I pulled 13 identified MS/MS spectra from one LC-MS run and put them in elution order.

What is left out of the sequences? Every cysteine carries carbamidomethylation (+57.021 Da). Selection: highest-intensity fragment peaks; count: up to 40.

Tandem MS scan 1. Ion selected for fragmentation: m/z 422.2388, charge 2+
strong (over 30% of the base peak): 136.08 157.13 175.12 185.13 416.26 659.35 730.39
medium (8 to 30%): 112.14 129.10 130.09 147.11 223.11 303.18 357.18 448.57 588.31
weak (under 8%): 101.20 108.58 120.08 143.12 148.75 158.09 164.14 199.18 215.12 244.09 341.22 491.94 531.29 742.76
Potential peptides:
1. IAAGDIAGR (99%)
Elemental formula: C35H62N12O12
From protein: RNB-like protein (TPE_1949, S6A0Y4)
Marked peaks: 157.13 is a2 | 158.09 is y1-NH3 | 175.12 is y1 | 185.13 is b2 | 215.12 is y2-NH3 | 244.09 is int. AGD | 303.18 is y3 | 357.18 is int. AGDI | 416.26 is y4 | 531.29 is y5 | 588.31 is y6 | 659.35 is y7 | 730.39 is y8

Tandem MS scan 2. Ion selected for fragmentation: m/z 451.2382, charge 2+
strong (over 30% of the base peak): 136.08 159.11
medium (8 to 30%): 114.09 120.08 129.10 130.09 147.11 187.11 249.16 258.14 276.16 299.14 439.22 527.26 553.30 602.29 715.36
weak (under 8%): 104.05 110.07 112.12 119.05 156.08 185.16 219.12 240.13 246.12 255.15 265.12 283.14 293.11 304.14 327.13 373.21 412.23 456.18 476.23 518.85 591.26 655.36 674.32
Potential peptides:
1. SVLYYEK (99%)
Elemental formula: C43H64N8O13
Marked peaks: 129.10 is y1-H2O | 130.09 is y1-NH3 | 136.08 is Y immonium | 147.11 is y1 | 159.11 is a2 | 187.11 is b2 | 258.14 is y2-H2O | 265.12 is int. YE-CO | 276.16 is y2 | 293.11 is int. YE | 299.14 is int. YY-CO | 327.13 is int. YY | 439.22 is y3 | 456.18 is int. YYE | 602.29 is y4 | 715.36 is y5

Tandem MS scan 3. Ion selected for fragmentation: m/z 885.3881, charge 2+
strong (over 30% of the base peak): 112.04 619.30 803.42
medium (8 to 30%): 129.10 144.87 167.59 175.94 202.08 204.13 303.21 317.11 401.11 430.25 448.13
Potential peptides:
1. NSSM[+15.9949]EECIAISNDVGK (90%)
Elemental formula: C69H116N20O30S2
From protein: glutamate formimidoyltransferase (TPE_0827, S5ZYW3)
Marked peaks: 129.10 is y1-H2O | 202.08 is b2 | 204.13 is y2 | 303.21 is y3 | 317.11 is int. SND | 619.30 is y6 | 803.42 is y8

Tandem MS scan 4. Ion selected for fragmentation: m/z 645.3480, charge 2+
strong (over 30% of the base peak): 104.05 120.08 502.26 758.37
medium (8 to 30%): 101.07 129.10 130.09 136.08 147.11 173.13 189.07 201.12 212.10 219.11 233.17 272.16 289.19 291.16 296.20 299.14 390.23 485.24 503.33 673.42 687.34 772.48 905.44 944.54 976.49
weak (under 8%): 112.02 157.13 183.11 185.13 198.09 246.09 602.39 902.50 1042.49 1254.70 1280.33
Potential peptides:
1. ISIAFAGQPNSGK (99%)
Elemental formula: C57H92N16O18
From protein: Ferrous iron transport protein B (feoB, S5ZS37)
Marked peaks: 101.07 is Q immonium | 120.08 is F immonium | 129.10 is y1-H2O | 130.09 is y1-NH3 | 147.11 is y1 | 157.13 is int. IA-CO | 173.13 is a2 | 183.11 is b2-H2O | 185.13 is int. IA | 201.12 is b2 | 212.10 is int. PN | 219.11 is int. AF | 272.16 is int. SIA | 291.16 is y3 | 296.20 is b3-H2O | 299.14 is int. PNS | 485.24 is y5-NH3 | 502.26 is y5 | 687.34 is y7 | 758.37 is y8 | 905.44 is y9 | 976.49 is y10

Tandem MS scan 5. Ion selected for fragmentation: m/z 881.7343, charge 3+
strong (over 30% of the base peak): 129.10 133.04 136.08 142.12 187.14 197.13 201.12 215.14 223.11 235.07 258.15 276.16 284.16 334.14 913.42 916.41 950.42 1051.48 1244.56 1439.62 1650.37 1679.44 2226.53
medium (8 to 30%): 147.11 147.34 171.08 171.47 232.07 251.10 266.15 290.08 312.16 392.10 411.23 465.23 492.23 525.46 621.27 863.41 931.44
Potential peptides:
1. ITSYLSM[+15.9949]YTGACEVTSNKETDEK (90%)
Elemental formula: C110H175N27O44S2
From protein: (Fe-S)-binding protein (TPE_1245, S5ZU81)
Marked peaks: 129.10 is y1-H2O | 133.04 is C(cam) immonium | 136.08 is Y immonium | 147.11 is y1 | 187.14 is a2 | 197.13 is b2-H2O | 201.12 is int. LS | 215.14 is b2 | 223.11 is int. SY-CO | 232.07 is int. AC | 235.07 is int. SM[+15.9949] | 251.10 is int. SY | 258.15 is y2-H2O | 276.16 is y2 | 284.16 is b3-H2O | 290.08 is int. CE | 465.23 is b4 | 492.23 is y4 | 621.27 is y5 | 863.41 is y7 | 916.41 is y16 2+ | 1051.48 is y9 | 1439.62 is y12

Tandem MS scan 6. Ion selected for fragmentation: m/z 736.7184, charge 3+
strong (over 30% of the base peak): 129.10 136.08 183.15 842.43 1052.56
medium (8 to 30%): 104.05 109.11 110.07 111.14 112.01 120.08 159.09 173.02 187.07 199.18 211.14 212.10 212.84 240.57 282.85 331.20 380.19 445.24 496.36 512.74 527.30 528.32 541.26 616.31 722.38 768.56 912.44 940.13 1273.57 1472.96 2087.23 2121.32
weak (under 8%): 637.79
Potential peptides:
1. DSGPALKENMIPIGGPSVNPSK (90%)
Elemental formula: C95H158N26O32S
From protein: V-type ATP synthase beta chain (atpB, S5ZNT7)
Marked peaks: 104.05 is M immonium | 129.10 is y1-H2O | 212.10 is int. GGP | 331.20 is y3 | 445.24 is y4 | 541.26 is b6 | 842.43 is y9 | 912.44 is b9 | 1052.56 is y11

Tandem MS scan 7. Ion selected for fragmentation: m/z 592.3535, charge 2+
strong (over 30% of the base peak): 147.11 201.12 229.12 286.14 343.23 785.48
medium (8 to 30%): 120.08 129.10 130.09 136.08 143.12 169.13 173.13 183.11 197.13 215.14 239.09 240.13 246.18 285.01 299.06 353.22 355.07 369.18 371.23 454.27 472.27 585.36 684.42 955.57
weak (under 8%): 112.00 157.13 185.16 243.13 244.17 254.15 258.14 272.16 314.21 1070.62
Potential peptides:
1. LDGITVIEPVK (99%)
Elemental formula: C54H94N12O17
From protein: Phosphate acetyltransferase (pta, S6A3H8)
Marked peaks: 129.10 is y1-H2O | 130.09 is y1-NH3 | 147.11 is y1 | 169.13 is int. PV-CO | 197.13 is int. PV | 201.12 is a2 | 215.14 is int. IT | 229.12 is b2 | 243.13 is int. IE | 246.18 is y2 | 254.15 is int. GIT-H2O | 258.14 is a3 | 272.16 is int. GIT | 286.14 is b3 | 314.21 is int. ITV | 343.23 is y3 | 371.23 is int. GITV | 454.27 is y4-H2O | 472.27 is y4 | 585.36 is y5 | 684.42 is y6 | 785.48 is y7 | 955.57 is y9 | 1070.62 is y10

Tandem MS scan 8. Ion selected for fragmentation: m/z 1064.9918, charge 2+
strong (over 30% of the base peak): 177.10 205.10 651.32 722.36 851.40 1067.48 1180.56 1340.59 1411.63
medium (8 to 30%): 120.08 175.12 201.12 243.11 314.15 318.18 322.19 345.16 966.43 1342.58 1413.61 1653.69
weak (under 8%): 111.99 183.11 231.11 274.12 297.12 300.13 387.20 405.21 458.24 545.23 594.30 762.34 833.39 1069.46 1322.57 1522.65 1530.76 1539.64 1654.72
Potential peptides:
1. GFLSANQACLTDEAGGNTFR (99%)
Elemental formula: C89H137N27O32S
From protein: Acetamidase/formamidase (TPE_1008, S6A8A8)
Marked peaks: 120.08 is F immonium | 175.12 is y1 | 177.10 is a2 | 183.11 is int. LS-H2O | 201.12 is int. LS | 205.10 is b2 | 243.11 is int. NQ | 314.15 is int. ANQ | 318.18 is b3 | 322.19 is y2 | 387.20 is b4-H2O | 405.21 is b4 | 458.24 is b5-H2O | 594.30 is y5 | 651.32 is y6 | 722.36 is y7 | 833.39 is y8-H2O | 851.40 is y8 | 966.43 is y9 | 1067.48 is y10 | 1180.56 is y11 | 1322.57 is y12-H2O | 1340.59 is y12 | 1411.63 is y13 | 1522.65 is y14-NH3

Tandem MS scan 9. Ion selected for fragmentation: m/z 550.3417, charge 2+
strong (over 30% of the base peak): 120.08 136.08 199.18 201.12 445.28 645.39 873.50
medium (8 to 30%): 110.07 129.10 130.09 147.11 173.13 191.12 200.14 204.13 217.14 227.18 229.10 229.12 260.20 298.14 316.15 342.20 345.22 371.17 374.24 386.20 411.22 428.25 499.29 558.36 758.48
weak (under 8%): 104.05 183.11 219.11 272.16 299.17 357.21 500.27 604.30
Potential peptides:
1. ILDISIANLK (99%)
Elemental formula: C50H90N12O15
From protein: Transcription elongation factor GreA (greA, S5ZYJ4)
Marked peaks: 129.10 is y1-H2O | 130.09 is y1-NH3 | 147.11 is y1 | 173.13 is int. IS-CO | 183.11 is int. IS-H2O | 199.18 is a2 | 201.12 is int. IS | 227.18 is b2 | 229.12 is int. LD | 260.20 is y2 | 272.16 is int. SIA | 298.14 is int. DIS-H2O | 299.17 is int. IAN | 316.15 is int. DIS | 342.20 is b3 | 357.21 is y3-NH3 | 374.24 is y3 | 386.20 is int. SIAN | 428.25 is y4-NH3 | 445.28 is y4 | 558.36 is y5 | 645.39 is y6 | 758.48 is y7 | 873.50 is y8

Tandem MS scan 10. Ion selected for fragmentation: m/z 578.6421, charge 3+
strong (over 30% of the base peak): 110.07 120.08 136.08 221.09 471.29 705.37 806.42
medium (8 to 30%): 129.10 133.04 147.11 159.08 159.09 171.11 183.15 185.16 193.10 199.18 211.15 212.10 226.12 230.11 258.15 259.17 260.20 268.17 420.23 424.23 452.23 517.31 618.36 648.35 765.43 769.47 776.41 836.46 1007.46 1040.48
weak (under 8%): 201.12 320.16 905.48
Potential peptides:
1. SAVIESIEVTGMTLQR (90%)
Elemental formula: C73H128N20O26S
From protein: Ferrous iron transporter A (feoA, S6A7Y1)
Marked peaks: 159.08 is b2 | 258.15 is b3 | 517.31 is y4 | 648.35 is y5 | 705.37 is y6 | 806.42 is y7 | 905.48 is y8
Another precursor seems to contribute: YGVAFFPNLK (2+, m/z 578.32): 147.11 is y1 | 221.09 is b2 | 260.20 is y2 | 320.16 is b3 | 471.29 is y4 | 765.43 is y6 | 836.46 is y7

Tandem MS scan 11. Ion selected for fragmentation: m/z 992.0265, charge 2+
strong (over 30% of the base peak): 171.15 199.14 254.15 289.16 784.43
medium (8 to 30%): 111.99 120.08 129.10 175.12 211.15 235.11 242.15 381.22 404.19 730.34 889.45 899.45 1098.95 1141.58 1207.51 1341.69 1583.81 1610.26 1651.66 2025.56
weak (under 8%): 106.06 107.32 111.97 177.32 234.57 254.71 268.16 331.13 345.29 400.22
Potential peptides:
1. ASLQLESIELDPIAVDNR (90%)
Elemental formula: C85H143N23O31
From protein: Nucleoid-associated protein TPE_2722 (TPE_2722, S6A997)
Marked peaks: 175.12 is y1 | 211.15 is int. PI | 242.15 is int. LQ | 254.15 is b3-H2O | 289.16 is y2 | 400.22 is b4 | 404.19 is y3 | 784.43 is y7 | 899.45 is y8 | 1141.58 is y10 | 1341.69 is y12 | 1583.81 is y14

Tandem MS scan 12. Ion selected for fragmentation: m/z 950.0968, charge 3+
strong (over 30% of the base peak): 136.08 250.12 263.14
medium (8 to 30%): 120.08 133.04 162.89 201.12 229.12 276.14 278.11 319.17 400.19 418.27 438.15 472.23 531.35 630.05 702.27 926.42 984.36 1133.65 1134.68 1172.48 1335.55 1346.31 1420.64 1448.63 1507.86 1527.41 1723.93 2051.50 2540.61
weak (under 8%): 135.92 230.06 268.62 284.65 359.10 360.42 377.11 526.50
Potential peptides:
1. RQDAPPYNDDYIPDPGNSDLDNIPF (90%)
Elemental formula: C125H178N32O45
From protein: Single-stranded DNA-binding protein (ssb, S6A3X9)
Marked peaks: 120.08 is F immonium | 136.08 is Y immonium | 201.12 is int. DL-CO | 229.12 is int. DL | 250.12 is int. YN-CO | 263.14 is y2 | 276.14 is b5-NH3 2+ | 278.11 is int. YN | 284.65 is b5 2+ | 400.19 is b3 | 702.27 is int. PPYNDD | 1172.48 is b10 | 1335.55 is b11 | 1448.63 is b12

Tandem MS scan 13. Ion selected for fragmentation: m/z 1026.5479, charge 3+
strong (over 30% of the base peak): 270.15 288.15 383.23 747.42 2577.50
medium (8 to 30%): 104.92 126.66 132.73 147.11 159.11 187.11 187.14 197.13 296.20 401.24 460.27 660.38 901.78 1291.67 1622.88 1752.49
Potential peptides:
1. SVTLIAPVVWGNLYCITSENISSIAELK (90%)
Elemental formula: C139H225N33O43S
From protein: Putative sulfonate/nitrate transport systemsubstrate-binding protein (TPE_0913, S6A889)
Marked peaks: 147.11 is y1 | 159.11 is a2 | 187.11 is b2 | 197.13 is int. PV | 270.15 is b3-H2O | 288.15 is b3 | 296.20 is int. PVV | 383.23 is b4-H2O | 401.24 is b4 | 460.27 is y4 | 660.38 is y6 | 747.42 is y7 | 1291.67 is y12

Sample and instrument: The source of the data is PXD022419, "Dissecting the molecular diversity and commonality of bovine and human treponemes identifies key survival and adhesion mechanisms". Sample details: organism: Treponema pedis; material: cell pellet. The enzyme used for digestion was trypsin. Acquired on Q Exactive.